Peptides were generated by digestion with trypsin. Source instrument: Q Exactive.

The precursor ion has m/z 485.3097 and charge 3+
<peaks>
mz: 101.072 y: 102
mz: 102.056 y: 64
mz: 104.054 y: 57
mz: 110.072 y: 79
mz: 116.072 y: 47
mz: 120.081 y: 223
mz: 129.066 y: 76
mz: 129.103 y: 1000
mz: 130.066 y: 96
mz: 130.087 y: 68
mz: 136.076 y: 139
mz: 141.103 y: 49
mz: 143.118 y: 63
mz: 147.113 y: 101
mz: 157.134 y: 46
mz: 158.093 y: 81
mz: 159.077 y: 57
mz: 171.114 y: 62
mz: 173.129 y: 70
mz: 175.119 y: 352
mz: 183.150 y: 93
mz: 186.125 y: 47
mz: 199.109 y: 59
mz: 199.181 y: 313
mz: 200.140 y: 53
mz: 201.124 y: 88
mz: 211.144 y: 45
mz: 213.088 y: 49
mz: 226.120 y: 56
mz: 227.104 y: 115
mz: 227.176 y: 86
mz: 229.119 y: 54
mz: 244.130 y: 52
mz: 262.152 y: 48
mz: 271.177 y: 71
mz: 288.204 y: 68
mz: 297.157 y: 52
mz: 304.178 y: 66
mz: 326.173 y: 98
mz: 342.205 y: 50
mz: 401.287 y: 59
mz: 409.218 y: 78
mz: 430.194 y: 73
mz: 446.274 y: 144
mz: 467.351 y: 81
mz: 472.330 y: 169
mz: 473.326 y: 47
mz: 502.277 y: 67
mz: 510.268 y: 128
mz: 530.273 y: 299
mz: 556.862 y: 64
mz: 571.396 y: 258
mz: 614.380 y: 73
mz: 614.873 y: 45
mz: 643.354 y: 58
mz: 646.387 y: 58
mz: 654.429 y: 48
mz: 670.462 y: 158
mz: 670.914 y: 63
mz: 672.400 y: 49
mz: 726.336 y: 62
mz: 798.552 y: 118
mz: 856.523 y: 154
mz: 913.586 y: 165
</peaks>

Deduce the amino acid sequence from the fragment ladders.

The precursor sits at m/z 485.3097 with charge 3+, so the neutral mass is 1452.907 Da.

y ions, from the C-terminus, starting at water plus a proton (19.018):
y1 175.119: +156.101 = R
y2 288.204: +113.085 = L/I
y3 401.287: +113.083 = L/I
y4 472.330: +71.043 = A
y5 571.396: +99.066 = V
y6 670.462: +99.066 = V
y7 798.552: +128.090 = K
y8 913.586: +115.034 = D
MH+ exceeds the last y ion by 540.33, corresponding to residues not identified by this step

In the b series, reading runs from the N-terminus and begins at a proton (1.007):
b2 227.176: +226.169 = maybe L/I + L/I
b3 342.205: +115.029 = D

Across the two ladders, b 342.205 to the complement of y 913.586: 199.13 = maybe A + K; order not shown

Partial sequence: [226.169 Da]D[199.13 Da]DKVVALLR. Read L as L or I.

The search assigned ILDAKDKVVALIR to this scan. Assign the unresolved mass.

The gap of 226.169 is IL, calculated 226.168.
The gap of 199.13 is AK, calculated 199.132.
Whole peptide: calculated 1452.903 Da, measured 1452.907.

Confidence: firm, 99%
Fragment assignments: 175.12 -> y1; 288.20 -> y2; 401.29 -> y3; 472.33 -> y4; 571.40 -> y5; 670.46 -> y6; 798.55 -> y7; 913.59 -> y8; 556.86 -> y10^2+; 614.38 -> y11^2+; 670.91 -> y12^2+; 227.18 -> b2; 342.21 -> b3; 158.09 -> y1-NH3; 271.18 -> y2-NH3; 199.18 -> a2; 430.19 -> internal DAKD
Further peaks fit a co-eluting peptide: RFPELSSETFSR (3+, m/z 485.91): 262.15 -> y2; 304.18 -> b2; 409.22 -> y3; 510.27 -> y4; 530.27 -> b4; 643.35 -> b5